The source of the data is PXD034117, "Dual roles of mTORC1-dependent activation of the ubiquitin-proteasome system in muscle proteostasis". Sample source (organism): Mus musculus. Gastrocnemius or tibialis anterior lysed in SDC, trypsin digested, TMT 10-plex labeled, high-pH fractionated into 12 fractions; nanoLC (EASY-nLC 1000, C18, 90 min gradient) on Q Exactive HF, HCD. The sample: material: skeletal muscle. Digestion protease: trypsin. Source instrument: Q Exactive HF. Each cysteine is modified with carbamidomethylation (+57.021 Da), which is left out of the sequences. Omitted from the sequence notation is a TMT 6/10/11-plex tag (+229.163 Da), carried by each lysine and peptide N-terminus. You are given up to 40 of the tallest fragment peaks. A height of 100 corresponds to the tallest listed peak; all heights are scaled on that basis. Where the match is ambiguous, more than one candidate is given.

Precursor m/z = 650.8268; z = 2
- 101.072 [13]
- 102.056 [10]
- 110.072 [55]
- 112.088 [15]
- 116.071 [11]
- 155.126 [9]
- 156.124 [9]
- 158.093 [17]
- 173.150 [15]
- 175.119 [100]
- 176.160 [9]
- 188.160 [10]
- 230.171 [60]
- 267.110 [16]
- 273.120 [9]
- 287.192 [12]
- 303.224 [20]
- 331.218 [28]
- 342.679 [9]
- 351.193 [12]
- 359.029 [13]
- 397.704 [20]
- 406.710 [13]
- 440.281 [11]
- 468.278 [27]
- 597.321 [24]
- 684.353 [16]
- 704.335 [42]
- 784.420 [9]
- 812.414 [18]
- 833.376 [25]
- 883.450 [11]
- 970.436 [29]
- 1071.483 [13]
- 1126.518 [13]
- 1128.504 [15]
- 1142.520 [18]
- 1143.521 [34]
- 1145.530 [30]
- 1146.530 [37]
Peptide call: THESQAQDR (99%)
Modified residues: only the fixed ones | Chemical formula: C49[13C]4H86N17[15N]O20 | Error: +1.5 ppm | From protein: Prostacyclin synthase (Ptgis, O35074) | Species: Mus musculus | Precursor neutral mass: 1299.639 Da
Fragment ions:
- 101.072 [13] <immonium Q>
- 102.056 [10] <immonium E>
- 110.072 [55] <immonium H>
- 112.088 [15] <immonium R-NH3>
- 116.071 [11] <unassigned>
- 155.126 [9] <unassigned>
- 156.124 [9] <unassigned>
- 158.093 [17] <y1-NH3>
- 173.150 [15] <unassigned>
- 175.119 [100] <y1>
- 176.160 [9] <unassigned>
- 188.160 [10] <unassigned>
- 230.171 [60] <tag ion>
- 267.110 [16] <internal-HE>
- 273.120 [9] <y2-NH3>
- 287.192 [12] <unassigned>
- 303.224 [20] <a1>
- 331.218 [28] <b1>
- 342.679 [9] <b4^2>
- 351.193 [12] <unassigned>
- 359.029 [13] <unassigned>
- 397.704 [20] <b5-H2O^2>
- 406.710 [13] <b5^2>
- 440.281 [11] <a2>
- 468.278 [27] <b2>
- 597.321 [24] <b3>
- 684.353 [16] <b4>
- 704.335 [42] <y6>
- 784.420 [9] <a5>
- 812.414 [18] <b5>
- 833.376 [25] <y7>
- 883.450 [11] <b6>
- 970.436 [29] <y8>
- 1071.483 [13] <unassigned>
- 1126.518 [13] <unassigned>
- 1128.504 [15] <unassigned>
- 1142.520 [18] <unassigned>
- 1143.521 [34] <unassigned>
- 1145.530 [30] <unassigned>
- 1146.530 [37] <unassigned>